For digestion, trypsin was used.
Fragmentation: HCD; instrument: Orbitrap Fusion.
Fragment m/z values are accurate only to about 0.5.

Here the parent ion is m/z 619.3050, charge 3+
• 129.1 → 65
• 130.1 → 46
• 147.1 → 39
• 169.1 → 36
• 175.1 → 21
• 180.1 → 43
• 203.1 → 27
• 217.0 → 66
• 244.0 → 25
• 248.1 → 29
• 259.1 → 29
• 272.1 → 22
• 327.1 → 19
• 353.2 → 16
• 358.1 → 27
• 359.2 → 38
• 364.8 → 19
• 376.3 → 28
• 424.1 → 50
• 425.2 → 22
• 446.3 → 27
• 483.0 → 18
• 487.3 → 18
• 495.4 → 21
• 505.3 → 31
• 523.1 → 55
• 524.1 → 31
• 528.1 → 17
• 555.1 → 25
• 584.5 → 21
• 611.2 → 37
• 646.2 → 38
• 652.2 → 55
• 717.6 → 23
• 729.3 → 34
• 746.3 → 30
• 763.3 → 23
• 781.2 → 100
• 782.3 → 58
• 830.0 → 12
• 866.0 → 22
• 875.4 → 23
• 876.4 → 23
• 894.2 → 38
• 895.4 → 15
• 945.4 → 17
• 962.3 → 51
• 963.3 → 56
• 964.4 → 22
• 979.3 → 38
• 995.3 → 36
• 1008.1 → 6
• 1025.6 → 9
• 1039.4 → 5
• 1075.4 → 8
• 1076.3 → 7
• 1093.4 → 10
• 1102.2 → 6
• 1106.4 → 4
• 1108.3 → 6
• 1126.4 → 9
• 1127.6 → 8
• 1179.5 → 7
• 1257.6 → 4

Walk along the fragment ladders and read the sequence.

Since the precursor at m/z 619.3050 has charge 3+, its neutral mass is 1854.893 Da.

Beginning at water plus a proton (19.018), read the y ions from the C-terminus:
y1 147.1: +128.1 = K/Q
y2 248.1: +101.0 = T
y3 376.3: +128.2 = K/Q
y4 505.3: +129.0 = E
y6 746.3: +241.0 = tentatively K/Q + L/I, order unknown
y7 875.4: +129.1 = E
y8 962.3: +86.9 = S
y9 1075.4: +113.1 = L/I
From the last y ion to the whole peptide (MH+): 780.5 = an unassigned stretch

With a proton (1.007) as the starting point, the b ladder from the N-terminus reads:
b(n) 353.2: +352.2 = an unassigned stretch
b(n) 424.1: +70.9 = A
b(n) 523.1: +99.0 = V
b(n) 652.2: +129.1 = E
b(n) 781.2: +129.0 = E
b(n) 894.2: +113.0 = L/I

The steps fix [gap 352.2]AVEELSE[gap 241.0]E(K/Q)T(K/Q), where a mass stands for residues that they leave open. Leu and Ile weigh the same, so both are written L.

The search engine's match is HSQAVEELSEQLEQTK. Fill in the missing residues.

HSQ accounts for the 352.2 gap (calc. 352.150).
QL accounts for the 241.0 gap (calc. 241.143).
Its calculated mass is 1854.896 Da, and the precursor gives 1854.893.

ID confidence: very high, 99%
Ions assigned: y1 at 147.1, y2 at 248.1, b6²⁺ at 327.1, b3 at 353.2, y3-H2O at 358.1, y3 at 376.3, b4 at 424.1, y4 at 505.3, b5 at 523.1, b6 at 652.2, y6-NH3 at 729.3, y6 at 746.3, b7-H2O at 763.3, b7 at 781.2, b7 iso1 at 782.3, y7 at 875.4, b8 at 894.2, b8 iso1 at 895.4, y8 at 962.3, b9-H2O at 963.3, b9-H2O iso1 at 964.4, y9 at 1075.4, y9 iso1 at 1076.3